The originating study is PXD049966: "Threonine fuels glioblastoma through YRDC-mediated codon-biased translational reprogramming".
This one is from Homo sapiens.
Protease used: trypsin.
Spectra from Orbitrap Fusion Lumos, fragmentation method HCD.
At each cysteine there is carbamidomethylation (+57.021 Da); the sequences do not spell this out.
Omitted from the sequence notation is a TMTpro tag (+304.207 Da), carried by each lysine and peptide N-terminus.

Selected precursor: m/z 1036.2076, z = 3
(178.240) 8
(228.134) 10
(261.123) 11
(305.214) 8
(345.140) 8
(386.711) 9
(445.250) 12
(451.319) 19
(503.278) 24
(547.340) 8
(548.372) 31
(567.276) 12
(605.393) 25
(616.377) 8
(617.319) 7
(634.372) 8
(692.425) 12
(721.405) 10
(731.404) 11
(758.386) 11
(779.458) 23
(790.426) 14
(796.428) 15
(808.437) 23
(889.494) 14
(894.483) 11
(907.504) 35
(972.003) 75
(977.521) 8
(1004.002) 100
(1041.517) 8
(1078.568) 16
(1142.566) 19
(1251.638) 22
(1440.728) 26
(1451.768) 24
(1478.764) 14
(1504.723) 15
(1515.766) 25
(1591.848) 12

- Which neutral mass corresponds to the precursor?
  (m/z − 1.00728) × 3 = 3105.601 Da.

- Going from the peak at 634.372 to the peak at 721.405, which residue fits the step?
  The step is 87.033; serine (S) has residue mass 87.032 and matches it.

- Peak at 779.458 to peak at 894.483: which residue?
  The separation is 115.025, consistent with aspartate (D) at residue mass 115.027.

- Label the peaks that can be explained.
  451.319 y1, 548.372 y2, 605.393 y3, 692.425 y4, 779.458 y5, 894.483 y6, 1041.517 y7, 1142.566 y8, 1515.766 y11, 758.386 y11^2, 547.340 b2, 634.372 b3, 721.405 b4, 808.437 b5, 907.504 b6, 1251.638 b9, 1478.764 b11, 1591.848 b12, 977.521 y7-CH4SO, 1078.568 y8-CH4SO, 1451.768 y11-CH4SO, 790.426 b5-H2O, 889.494 b6-H2O, 228.134 internal VQ, 261.123 internal PY, 345.140 internal QTD, 305.214 cleaved tag

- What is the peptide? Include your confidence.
  ELSSSVQTDINLPYLTM[Oxidation]DSSGPK
P(correct): 0.99

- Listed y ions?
  y1, y2, y3, y4, y5, y6, y7, y8 and y11.

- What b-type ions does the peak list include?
  b2, b3, b4, b5, b6, b9, b11 and b12.

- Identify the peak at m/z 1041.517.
  m/z 1041.517: y7, the last 7 residues (MDSSGPK), charge 1+.